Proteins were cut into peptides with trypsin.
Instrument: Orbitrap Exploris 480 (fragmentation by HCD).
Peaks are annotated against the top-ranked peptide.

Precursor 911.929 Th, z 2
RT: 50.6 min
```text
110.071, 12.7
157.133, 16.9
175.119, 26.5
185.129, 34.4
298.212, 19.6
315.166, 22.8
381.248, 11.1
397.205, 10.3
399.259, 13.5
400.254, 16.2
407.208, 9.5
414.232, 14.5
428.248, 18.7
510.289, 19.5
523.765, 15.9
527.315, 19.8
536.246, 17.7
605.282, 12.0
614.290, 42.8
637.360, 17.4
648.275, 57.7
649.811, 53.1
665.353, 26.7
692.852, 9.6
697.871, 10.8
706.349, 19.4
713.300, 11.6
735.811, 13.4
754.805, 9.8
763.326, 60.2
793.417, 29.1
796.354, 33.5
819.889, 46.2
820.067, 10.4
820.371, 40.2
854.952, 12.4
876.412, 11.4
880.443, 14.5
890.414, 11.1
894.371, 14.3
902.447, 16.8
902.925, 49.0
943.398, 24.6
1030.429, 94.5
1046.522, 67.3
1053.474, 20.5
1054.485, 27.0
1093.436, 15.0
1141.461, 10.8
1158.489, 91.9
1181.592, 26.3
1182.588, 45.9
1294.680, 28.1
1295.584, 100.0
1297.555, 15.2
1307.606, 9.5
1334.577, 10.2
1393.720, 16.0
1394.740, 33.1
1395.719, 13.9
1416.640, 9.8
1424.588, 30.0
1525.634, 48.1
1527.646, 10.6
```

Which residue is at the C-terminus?
R, that is, arginine.

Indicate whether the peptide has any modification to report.
No, there is none to report.

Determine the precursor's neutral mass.
1821.843 Da, where the mass equals 2 times (m/z − 1.00728).

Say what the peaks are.
imm H	110.071
a2	157.133
y1	175.119
b2	185.129
b3	298.212
b4-H2O	381.248
b4	399.259
y3	407.208
b5-H2O	510.289
y4	536.246
a6	637.360
y10++	648.275
b6	665.353
y12-NH3++	754.805
y12++	763.326
b7	793.417
y14++	876.412
b8	880.443
precursor-H2O++	902.925
y7	943.398
y8	1030.429
y9-NH3	1141.461
y9	1158.489
b12	1416.640
y11	1424.588
y12	1525.634

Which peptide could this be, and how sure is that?
1) ALITEHQSFMEEMTR 0.99

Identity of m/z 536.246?
The ion at m/z 536.246 is y4, corresponding to the last 4 residues (EMTR), charge 1+.

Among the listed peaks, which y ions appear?
y1, y3, y4, y7, y8, y9, y10, y11, y12 and y14.

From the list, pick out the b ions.
b2, b3, b4, b6, b7, b8 and b12.